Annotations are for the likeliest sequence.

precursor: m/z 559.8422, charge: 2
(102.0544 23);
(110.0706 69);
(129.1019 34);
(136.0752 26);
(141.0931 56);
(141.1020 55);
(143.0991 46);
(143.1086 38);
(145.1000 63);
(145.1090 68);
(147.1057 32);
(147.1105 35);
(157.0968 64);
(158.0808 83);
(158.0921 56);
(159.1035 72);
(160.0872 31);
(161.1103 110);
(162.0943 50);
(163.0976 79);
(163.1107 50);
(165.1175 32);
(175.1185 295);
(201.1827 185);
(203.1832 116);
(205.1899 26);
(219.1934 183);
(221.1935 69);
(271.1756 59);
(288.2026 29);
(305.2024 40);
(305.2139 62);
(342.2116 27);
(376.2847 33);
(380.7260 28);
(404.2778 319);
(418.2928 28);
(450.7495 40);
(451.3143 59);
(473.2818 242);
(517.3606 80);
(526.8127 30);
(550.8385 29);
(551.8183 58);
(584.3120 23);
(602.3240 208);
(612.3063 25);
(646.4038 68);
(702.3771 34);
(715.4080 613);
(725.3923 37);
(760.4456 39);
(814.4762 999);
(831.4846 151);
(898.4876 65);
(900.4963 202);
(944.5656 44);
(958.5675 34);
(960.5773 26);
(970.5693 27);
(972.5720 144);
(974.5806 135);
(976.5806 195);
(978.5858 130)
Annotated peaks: y6 at 715.4080, b1 at 404.2778, y1 at 175.1185, y4 at 473.2818, y5 at 602.3240, b5 at 831.4846, b2 at 517.3606, b3 at 646.4038, tag ion at 305.2139, y2-NH3 at 271.1756, y1-NH3 at 158.0921, b6 at 944.5656, b4 at 760.4456, a1 at 376.2847, precursor-H2O 2+ at 550.8385, y2 at 288.2026, y3-NH3 at 342.2116, y5-H2O at 584.3120, immonium E at 102.0544
Match: (itraq8)-VIENALR
ID confidence: confident
Modifications: an iTRAQ 8-plex tag on the N-terminus; Formula: C42[13C]7H87N14[15N]O14; Precursor error: -5.7 ppm; Explained intensity: 37%; Cleavages seen: 6 of 6

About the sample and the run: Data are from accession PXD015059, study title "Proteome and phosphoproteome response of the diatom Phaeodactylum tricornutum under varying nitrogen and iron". The sample was prepared from Phaeodactylum tricornutum. Recorded for this sample: material: cells; fraction: fraction 4. Instrument for these spectra: LTQ Orbitrap Velos.